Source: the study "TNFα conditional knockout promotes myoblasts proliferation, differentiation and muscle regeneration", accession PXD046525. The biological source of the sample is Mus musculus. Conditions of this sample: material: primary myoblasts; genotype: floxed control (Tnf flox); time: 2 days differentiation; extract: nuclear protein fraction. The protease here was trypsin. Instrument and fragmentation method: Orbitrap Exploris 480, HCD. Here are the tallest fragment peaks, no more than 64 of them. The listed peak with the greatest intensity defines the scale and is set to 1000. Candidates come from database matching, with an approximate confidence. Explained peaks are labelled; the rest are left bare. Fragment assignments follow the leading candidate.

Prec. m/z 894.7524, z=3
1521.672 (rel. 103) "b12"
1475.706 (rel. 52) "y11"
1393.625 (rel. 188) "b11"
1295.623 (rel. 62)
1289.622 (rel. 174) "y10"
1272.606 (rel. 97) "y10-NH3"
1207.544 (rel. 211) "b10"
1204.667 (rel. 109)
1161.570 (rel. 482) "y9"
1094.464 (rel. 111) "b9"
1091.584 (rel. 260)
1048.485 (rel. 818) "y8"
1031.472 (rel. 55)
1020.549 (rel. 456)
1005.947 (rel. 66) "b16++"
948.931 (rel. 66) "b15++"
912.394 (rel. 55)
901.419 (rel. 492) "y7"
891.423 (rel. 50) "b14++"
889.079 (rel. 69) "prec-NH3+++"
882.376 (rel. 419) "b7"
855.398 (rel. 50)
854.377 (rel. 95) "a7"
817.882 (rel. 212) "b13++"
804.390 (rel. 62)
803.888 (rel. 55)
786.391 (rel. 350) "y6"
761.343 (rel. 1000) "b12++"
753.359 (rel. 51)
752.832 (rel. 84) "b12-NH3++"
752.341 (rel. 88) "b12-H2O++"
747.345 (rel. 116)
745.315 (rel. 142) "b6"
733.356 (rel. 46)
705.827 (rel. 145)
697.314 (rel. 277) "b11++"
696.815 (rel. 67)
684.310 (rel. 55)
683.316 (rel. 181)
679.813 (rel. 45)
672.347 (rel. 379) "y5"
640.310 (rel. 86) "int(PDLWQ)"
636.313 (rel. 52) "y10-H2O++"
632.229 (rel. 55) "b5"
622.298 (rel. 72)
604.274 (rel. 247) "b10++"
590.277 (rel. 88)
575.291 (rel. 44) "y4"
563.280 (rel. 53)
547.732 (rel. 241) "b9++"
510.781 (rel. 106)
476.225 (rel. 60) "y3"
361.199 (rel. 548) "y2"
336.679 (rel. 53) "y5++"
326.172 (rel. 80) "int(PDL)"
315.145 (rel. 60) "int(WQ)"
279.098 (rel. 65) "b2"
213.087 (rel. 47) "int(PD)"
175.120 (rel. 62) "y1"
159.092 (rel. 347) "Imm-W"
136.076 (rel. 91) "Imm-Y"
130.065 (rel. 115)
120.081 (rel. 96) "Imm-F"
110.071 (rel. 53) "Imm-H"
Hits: {"YDTDHLHPDLWQIFDNPVDWR": "99%"}
Molecular formula: C124H168N32O36; Precursor error: +2.0 ppm; Intensity explained: 78%; Backbone bonds with an ion: 16 of 20; Protein match: Multifunctional procollagen lysine hydroxylase and glycosyltransferase LH3 (Plod3, Q9R0E1); Residues: 524-544; Organism: Mus musculus; Order not fixed by the main ion series: Y1-D2, T3-H5, P8-D9